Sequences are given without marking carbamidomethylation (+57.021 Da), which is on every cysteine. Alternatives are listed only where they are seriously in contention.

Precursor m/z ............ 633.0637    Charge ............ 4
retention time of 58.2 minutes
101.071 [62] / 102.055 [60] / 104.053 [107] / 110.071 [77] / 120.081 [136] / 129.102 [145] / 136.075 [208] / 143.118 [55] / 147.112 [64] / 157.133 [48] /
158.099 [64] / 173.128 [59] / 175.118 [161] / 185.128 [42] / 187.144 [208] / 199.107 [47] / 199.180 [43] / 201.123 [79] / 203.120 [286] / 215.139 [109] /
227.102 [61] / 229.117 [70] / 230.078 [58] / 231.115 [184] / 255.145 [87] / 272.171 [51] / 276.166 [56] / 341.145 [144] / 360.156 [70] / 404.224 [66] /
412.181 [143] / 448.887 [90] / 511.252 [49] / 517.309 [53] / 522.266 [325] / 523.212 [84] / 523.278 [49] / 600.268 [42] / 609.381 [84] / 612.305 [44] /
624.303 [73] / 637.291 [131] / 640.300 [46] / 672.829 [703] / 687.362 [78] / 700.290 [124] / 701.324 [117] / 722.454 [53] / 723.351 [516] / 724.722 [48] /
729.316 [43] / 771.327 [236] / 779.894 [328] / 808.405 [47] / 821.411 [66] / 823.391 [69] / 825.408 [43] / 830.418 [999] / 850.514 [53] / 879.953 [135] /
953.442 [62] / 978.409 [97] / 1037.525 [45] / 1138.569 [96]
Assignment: MVEPENAVTITPLRPEDDYSPR
Confidence: 99%
Elemental formula: C109H173N29O38S | Precursor mass error: +1.6 ppm | Matched intensity: 76% | Bond coverage: 14 of 21 | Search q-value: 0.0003 | Measured neutral mass: 2528.226 Da
Annotation: 102.055 [imm. E], 104.053 [imm. M], 136.075 [imm. Y], 173.128 [VT-CO internal], 175.118 [y1], 187.144 [TI-CO internal], 199.107 [TP internal], 201.123 [VT internal], 203.120 [a2], 215.139 [TI internal], 227.102 [EP internal], 229.117 [VE internal], 231.115 [b2], 255.145 [y2-NH3], 272.171 [y2], 341.145 [PEN internal], 360.156 [b3], 412.181 [PENA internal], 448.887 [y11^3], 511.252 [PENAV internal], 522.266 [y4], 523.278 [y4+i], 612.305 [PENAVT internal], 624.303 [y10^2], 637.291 [y5], 672.829 [y11^2], 700.290 [b6], 723.351 [y12^2], 771.327 [b7], 779.894 [y13^2], 821.411 [y14-H2O^2], 830.418 [y14^2], 879.953 [y15^2], 953.442 [b9-H2O], 978.409 [y8]

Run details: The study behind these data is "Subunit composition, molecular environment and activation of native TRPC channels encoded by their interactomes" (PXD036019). Organisms in this study: Mus musculus and Rattus norvegicus. Brain plasma membrane-enriched fractions solubilised in ComplexioLyte CL-47 or CL-91; anti-TRPC antibody affinity purification on Dynabeads; SDS-PAGE, lanes split at 50 kDa, in-gel tryptic digest; nanoLC C18, positive-mode DDA on LTQ Orbitrap XL or Q Exactive HF-X. Sample details: material: brain plasma membrane-enriched fraction; genotype: TRPC1 knockout; treatment: affinity purification with anti-TRPC1 antibodies (1A+1B); extract: solubilised in ComplexioLyte CL-91. Enzyme used for proteolysis: trypsin.